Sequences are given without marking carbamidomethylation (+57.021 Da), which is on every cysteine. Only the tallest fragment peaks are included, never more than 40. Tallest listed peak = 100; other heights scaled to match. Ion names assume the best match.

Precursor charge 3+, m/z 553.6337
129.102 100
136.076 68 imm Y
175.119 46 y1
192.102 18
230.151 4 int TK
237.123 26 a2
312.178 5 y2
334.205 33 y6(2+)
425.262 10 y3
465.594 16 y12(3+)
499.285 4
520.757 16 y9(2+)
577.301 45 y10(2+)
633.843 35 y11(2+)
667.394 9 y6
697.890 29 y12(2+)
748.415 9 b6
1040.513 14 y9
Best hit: YTKLIEEDGGKIHR (0.99)
Molecular formula: C73H119N21O23; Monoisotopic mass: 1657.8788 Da; Error: +0.3 ppm; Explained intensity: 75%; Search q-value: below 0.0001; Neutral mass: 1657.879 Da; Order not fixed by the main ion series: Y1-T2, E7-D8, G9-K11

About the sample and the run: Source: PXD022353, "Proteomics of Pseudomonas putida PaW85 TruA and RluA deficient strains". The analysed material came from Pseudomonas putida KT2440. Digestion: trypsin. Tandem mass spectra were obtained on LTQ Orbitrap XL.